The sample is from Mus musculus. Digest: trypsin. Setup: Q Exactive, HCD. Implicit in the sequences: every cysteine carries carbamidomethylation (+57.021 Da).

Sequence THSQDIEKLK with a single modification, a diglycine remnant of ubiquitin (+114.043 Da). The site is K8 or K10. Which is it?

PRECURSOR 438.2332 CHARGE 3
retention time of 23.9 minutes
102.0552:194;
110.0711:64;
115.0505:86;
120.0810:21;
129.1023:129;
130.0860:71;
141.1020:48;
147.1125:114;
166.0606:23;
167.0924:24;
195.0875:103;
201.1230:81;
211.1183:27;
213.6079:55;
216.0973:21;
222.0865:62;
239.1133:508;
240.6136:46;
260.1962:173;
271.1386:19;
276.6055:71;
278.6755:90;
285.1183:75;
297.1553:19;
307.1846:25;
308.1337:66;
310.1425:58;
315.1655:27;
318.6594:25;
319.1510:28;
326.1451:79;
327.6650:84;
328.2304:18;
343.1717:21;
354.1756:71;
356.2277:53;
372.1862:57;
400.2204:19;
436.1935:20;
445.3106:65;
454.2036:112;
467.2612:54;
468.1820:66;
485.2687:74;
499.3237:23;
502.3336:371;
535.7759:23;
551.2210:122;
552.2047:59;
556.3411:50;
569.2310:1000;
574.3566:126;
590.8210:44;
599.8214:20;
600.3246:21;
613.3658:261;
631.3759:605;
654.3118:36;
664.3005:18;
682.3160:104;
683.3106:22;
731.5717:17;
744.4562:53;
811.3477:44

So it is K8: THSQDIEK[GG]LK. Checked against y1 at 147.1125 and y2 at 260.1962: K8 fits, no fit for K10.

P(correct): 0.99
Fragment annotation: [(569.2310, "b5"), (631.3759, "y4"), (239.1133, "b2"), (502.3336, "y3"), (613.3658, "y4-H2O"), (102.0552, "imm E"), (260.1962, "y2"), (129.1023, "y1-H2O"), (551.2210, "b5-H2O"), (147.1125, "y1"), (454.2036, "b4"), (682.3160, "b6"), (326.1451, "b3"), (285.1183, "b5 2+"), (485.2687, "y7-H2O 2+"), (354.1756, "EK[GG]-H2O internal"), (276.6055, "b5-NH3 2+"), (130.0860, "y1-NH3"), (308.1337, "b3-H2O"), (468.1820, "HSQD internal"), (110.0711, "imm H"), (552.2047, "b5-NH3"), (372.1862, "EK[GG] internal"), (356.2277, "K[GG]L internal"), (744.4562, "y5"), (211.1183, "a2"), (307.1846, "y4-H2O 2+"), (216.0973, "SQ internal"), (436.1935, "b4-H2O"), (664.3005, "b6-H2O")]